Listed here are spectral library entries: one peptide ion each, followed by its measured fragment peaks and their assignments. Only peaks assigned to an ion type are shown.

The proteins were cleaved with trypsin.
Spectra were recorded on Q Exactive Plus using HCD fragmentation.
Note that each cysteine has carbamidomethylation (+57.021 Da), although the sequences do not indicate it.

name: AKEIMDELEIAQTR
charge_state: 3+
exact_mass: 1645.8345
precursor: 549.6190
peak_mz: [175.1179,183.1117,200.1383,276.1651,404.2226,475.2589,588.3447,688.3293,699.3767,717.3840,817.3694]
y: [320,282,142,136,278,999,771,115,136,629,252]
annotation: ["y1","b2-NH3","b2","y2","y3","y4","y5","b6","y6-H2O","y6","b7"]
P(correct): 99%

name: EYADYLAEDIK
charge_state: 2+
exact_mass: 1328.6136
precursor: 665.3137
peak_mz: [102.0550,129.1019,130.0858,136.0752,147.1122,157.1329,159.0758,185.1277,187.0706,201.0862,207.1119,235.1060,245.0744,249.1586,251.1012,260.1957,265.1170,275.1012,277.1535,279.0962,293.1116,316.1128,346.1385,350.1332,375.2224,392.1803,429.1960,461.1646,463.2178,486.2553,504.2646,575.3013,624.2240,688.3849,851.4478,966.4727,1037.5107]
y: [147,455,232,999,459,52,64,90,124,60,151,73,55,87,111,426,929,211,66,93,188,191,195,168,188,81,172,364,87,60,208,557,53,412,295,281,305]
annotation: ["a1","y1-H2O","y1-NH3","Imm-Y","y1","LA-CO internal","AD-CO internal","LA internal","AD internal","AE internal","YA-CO internal","YA internal","ED internal","YL-CO internal","DY-CO internal","y2","a2","b2-H2O","YL internal","DY internal","b2","AED internal","b3-H2O","YAD internal","y3","DYL internal","LAED internal","b4-H2O","ADYL internal","y4-H2O","y4","y5","b5-H2O","y6","y7","y8","y9"]
P(correct): 99%

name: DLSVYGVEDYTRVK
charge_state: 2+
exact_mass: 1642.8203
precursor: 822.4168
peak_mz: [129.1020,130.0860,136.0753,147.1123,159.1126,169.0957,187.1072,201.1227,229.1175,298.1386,316.1492,397.2069,402.2802,415.2195,503.3276,533.7779,615.3102,635.3038,664.8440,665.3452,666.3917,708.3589,781.4176,813.4073,892.4445,893.4414,910.4582,1009.5242,1048.5306,1049.5232,1066.5488,1212.5907,1229.6118,1328.6841,1398.6501,1415.7125]
y: [387,147,373,252,81,47,121,505,458,719,405,382,51,92,61,81,236,48,75,77,268,123,225,85,51,61,453,195,62,74,943,76,999,105,46,107]
annotation: ["y1-H2O","y1-NH3","Imm-Y","y1","SV-CO internal","SV-H2O internal","SV internal","a2","b2","b3-H2O","b3","b4-H2O","y3","b4","y4","y9++","y10++","b6","y11++","y11++ isotope","y5","y12++","y6","precursor-H2O++","y7-H2O","y7-NH3","y7","y8","y9-H2O","y9-NH3","y9","y10-NH3","y10","y11","b12","y12"]
P(correct): 99%